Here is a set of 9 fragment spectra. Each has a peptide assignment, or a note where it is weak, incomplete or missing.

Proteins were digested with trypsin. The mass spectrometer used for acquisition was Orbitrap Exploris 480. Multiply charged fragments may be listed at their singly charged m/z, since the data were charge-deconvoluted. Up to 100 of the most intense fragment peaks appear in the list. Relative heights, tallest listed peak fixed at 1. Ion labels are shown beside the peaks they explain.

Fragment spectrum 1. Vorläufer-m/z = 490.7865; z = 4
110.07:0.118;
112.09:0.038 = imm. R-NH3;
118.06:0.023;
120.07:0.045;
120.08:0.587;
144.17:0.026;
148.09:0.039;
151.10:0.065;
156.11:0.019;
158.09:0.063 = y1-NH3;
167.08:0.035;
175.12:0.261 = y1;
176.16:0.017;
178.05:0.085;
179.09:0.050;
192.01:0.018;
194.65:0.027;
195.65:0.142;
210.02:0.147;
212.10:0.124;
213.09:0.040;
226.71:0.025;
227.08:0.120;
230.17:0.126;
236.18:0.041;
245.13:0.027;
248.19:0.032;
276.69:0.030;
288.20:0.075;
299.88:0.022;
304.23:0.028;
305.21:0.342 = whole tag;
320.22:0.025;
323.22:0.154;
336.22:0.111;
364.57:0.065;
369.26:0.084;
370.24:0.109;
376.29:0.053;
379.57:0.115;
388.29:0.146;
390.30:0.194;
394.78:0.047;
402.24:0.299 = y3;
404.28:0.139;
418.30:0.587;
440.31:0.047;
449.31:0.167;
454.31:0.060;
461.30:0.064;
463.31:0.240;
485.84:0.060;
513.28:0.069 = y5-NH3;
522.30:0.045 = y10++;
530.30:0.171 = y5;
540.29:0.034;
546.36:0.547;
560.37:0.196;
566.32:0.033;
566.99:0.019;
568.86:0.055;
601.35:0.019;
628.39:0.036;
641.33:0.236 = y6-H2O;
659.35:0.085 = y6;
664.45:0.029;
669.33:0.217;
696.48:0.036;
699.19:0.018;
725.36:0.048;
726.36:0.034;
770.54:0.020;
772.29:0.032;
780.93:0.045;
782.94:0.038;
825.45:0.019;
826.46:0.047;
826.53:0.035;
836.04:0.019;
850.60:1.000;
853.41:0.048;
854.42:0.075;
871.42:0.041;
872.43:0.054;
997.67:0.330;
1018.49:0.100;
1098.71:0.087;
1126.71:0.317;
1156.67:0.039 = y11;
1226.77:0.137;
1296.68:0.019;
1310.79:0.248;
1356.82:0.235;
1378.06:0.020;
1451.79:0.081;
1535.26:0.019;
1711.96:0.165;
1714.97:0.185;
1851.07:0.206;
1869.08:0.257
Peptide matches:
* [TMTpro]-RGADVLLLGTEAGVQR at M+1, weak, 45%

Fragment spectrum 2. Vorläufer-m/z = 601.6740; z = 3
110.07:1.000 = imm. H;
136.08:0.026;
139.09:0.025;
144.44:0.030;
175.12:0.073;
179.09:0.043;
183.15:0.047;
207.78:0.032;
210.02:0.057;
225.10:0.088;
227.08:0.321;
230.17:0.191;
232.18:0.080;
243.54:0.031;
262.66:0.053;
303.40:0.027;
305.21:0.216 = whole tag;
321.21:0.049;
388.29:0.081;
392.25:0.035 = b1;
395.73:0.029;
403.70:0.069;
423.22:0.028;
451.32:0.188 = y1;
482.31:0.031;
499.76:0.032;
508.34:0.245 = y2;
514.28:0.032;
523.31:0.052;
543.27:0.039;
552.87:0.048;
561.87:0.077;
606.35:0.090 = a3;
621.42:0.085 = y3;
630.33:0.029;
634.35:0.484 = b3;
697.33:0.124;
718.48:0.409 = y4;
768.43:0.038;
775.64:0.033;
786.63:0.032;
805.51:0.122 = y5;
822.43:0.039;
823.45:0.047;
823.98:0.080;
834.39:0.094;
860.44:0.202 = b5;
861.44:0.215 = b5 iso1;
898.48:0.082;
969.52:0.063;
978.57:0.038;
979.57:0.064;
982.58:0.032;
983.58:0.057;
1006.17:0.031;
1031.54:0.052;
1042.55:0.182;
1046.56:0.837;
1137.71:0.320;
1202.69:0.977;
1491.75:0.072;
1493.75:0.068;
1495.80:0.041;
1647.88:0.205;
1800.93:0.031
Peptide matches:
* [TMTpro]-SNQPEHSPLGK[TMTpro] at M+1, very strong, 99%
Monoisotopic mass: 1800.9979 Da; Cleavages seen: 8 of 10

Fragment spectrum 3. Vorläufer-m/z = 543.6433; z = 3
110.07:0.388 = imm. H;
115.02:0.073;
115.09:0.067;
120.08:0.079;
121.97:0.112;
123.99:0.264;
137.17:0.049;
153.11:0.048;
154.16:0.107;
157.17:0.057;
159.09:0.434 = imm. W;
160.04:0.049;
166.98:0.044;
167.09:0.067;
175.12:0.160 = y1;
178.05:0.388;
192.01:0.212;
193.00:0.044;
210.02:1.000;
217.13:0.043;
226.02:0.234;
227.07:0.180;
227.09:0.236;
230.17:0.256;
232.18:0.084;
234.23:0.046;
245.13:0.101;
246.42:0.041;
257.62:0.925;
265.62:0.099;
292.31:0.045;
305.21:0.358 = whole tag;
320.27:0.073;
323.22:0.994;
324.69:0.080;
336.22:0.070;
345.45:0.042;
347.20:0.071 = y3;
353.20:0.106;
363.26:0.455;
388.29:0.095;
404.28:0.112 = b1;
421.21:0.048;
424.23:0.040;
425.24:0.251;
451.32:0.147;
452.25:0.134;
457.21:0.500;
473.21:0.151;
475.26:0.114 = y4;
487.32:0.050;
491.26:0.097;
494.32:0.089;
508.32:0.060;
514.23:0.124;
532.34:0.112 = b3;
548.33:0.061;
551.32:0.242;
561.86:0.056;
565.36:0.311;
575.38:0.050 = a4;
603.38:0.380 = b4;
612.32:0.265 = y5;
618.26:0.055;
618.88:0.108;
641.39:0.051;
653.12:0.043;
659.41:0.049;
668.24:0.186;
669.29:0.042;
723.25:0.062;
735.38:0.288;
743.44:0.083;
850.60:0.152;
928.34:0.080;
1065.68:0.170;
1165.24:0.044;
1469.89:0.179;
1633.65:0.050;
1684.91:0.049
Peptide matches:
* [TMTpro]-VAGAWNLHQATR at M+1, moderate, 65%

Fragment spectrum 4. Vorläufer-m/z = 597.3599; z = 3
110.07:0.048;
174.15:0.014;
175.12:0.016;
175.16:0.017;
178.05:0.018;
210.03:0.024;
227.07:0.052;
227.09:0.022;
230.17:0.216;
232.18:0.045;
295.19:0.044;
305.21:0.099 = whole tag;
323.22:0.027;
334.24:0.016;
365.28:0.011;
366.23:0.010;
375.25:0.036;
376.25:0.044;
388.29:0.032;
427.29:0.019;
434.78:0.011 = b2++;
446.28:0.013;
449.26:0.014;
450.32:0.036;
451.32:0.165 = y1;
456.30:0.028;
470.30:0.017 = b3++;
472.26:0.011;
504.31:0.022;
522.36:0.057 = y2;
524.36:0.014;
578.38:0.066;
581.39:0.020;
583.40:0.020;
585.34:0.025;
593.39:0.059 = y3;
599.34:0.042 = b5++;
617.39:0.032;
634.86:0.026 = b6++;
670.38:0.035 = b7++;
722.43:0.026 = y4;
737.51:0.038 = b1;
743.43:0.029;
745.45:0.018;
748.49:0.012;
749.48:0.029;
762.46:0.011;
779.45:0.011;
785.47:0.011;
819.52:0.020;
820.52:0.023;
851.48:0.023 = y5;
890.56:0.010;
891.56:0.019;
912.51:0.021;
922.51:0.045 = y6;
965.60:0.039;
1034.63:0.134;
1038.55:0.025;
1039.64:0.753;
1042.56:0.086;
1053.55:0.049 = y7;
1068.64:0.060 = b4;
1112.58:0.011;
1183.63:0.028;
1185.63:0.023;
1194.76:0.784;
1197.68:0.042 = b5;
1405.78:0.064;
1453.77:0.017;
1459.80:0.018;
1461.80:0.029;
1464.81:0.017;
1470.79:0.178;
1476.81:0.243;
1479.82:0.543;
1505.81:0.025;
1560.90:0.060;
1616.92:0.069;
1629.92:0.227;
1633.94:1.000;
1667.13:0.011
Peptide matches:
* [TMTpro]-K[TMTpro]MAEEAAK[TMTpro], strong, 90%
Monoisotopic mass: 1789.0589 Da; Cleavages seen: 7 of 7

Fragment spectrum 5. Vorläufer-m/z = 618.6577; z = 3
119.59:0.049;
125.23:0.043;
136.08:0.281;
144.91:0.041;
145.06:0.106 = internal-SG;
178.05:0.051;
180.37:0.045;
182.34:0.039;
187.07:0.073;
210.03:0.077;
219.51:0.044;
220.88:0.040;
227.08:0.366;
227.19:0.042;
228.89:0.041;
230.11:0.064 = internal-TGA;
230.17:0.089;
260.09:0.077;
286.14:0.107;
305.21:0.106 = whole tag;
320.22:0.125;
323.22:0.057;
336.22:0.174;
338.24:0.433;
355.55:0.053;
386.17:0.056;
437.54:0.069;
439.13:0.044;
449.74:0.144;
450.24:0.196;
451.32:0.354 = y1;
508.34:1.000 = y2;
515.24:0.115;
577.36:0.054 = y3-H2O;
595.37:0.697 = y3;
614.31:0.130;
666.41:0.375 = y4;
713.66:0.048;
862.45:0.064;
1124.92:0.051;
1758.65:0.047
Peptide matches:
* [TMTpro]-M[Oxidation]GC[Carbamidomethyl]FNVTGASGK[TMTpro] at M+1, moderate, 70%

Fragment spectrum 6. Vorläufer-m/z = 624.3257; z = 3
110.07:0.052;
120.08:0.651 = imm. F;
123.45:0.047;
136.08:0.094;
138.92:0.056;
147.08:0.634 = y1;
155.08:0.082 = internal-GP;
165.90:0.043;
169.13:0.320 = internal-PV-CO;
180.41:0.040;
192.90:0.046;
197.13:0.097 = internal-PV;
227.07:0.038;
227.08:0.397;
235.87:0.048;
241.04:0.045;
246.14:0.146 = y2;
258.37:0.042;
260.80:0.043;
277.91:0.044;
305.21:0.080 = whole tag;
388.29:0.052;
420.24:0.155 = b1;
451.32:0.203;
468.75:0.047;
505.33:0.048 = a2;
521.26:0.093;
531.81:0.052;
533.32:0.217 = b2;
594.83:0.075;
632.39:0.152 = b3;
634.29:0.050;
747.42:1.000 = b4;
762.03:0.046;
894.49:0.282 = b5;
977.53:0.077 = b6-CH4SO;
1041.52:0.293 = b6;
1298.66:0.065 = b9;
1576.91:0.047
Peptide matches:
* [TMTpro]-DLVDFM[Oxidation]ISGPVMVQ, very strong, 99%
Monoisotopic mass: 1869.9541 Da; Cleavages seen: 9 of 13

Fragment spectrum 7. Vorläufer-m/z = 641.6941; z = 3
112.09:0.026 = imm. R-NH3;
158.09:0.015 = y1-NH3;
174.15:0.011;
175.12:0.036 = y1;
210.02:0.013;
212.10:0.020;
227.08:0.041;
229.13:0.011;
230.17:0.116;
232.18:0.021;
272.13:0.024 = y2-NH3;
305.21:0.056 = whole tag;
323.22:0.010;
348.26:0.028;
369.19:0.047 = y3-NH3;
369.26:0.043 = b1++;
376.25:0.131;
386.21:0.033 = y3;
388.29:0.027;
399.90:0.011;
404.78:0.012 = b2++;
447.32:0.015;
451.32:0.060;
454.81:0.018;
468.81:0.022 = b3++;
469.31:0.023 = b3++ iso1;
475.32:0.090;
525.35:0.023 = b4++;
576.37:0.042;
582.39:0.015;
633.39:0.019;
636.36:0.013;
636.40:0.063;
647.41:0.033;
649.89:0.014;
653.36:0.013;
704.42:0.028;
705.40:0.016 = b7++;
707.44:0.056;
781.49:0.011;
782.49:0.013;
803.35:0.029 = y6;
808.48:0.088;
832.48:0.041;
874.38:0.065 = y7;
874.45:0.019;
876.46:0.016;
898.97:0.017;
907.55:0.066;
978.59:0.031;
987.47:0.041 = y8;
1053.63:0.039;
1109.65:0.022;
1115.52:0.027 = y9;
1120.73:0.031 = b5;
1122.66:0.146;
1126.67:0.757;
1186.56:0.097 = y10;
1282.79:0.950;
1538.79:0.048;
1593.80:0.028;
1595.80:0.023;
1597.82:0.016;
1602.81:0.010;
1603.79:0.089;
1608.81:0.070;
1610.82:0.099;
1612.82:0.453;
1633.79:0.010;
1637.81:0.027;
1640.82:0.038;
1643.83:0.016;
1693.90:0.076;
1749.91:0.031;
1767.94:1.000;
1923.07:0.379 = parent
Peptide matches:
* [TMTpro]-K[TMTpro]AQIAC[Carbamidomethyl]Q[Deamidated]QPNR, strong, 85%
* [TMTpro]-K[TMTpro]AQIAC[Carbamidomethyl]QQ[Deamidated]PNR, very weak, 5%
These differ only in where the modification sits.
Monoisotopic mass: 1922.0653 Da; Cleavages seen: 8 of 10

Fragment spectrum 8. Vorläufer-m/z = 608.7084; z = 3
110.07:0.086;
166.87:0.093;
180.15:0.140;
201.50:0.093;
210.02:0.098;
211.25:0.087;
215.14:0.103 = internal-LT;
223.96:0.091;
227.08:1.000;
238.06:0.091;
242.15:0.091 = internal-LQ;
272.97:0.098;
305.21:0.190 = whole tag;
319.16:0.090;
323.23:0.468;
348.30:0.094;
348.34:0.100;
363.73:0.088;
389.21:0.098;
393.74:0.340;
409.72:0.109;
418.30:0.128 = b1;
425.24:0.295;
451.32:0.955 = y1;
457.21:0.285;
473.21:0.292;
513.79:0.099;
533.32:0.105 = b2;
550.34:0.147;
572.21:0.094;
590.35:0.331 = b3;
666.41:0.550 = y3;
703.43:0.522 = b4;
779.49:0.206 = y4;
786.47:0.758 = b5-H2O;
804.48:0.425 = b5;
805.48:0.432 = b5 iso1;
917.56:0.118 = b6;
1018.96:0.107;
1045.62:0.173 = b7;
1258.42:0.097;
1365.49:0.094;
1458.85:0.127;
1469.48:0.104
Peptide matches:
* [TMTpro]-LN[Deamidated]GLTLQLSQK[TMTpro], very strong, 99%
Monoisotopic mass: 1823.1013 Da; Cleavages seen: 9 of 10

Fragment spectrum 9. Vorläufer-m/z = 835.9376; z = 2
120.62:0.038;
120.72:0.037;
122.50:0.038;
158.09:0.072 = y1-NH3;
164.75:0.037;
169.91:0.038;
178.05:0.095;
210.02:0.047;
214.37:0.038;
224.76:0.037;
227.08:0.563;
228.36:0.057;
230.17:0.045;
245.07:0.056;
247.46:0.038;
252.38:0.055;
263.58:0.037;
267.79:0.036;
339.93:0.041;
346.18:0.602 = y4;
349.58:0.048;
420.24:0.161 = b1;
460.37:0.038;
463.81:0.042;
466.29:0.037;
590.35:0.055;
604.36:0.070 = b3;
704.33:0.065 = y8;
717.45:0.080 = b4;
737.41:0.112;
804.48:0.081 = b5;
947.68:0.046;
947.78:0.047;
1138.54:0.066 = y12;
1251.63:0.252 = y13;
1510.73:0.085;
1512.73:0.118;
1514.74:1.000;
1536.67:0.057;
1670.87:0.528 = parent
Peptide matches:
* [TMTpro]-DIALSYATAN[Deamidated]GGGR, very strong, 98%
Monoisotopic mass: 1669.8596 Da; Cleavages seen: 7 of 13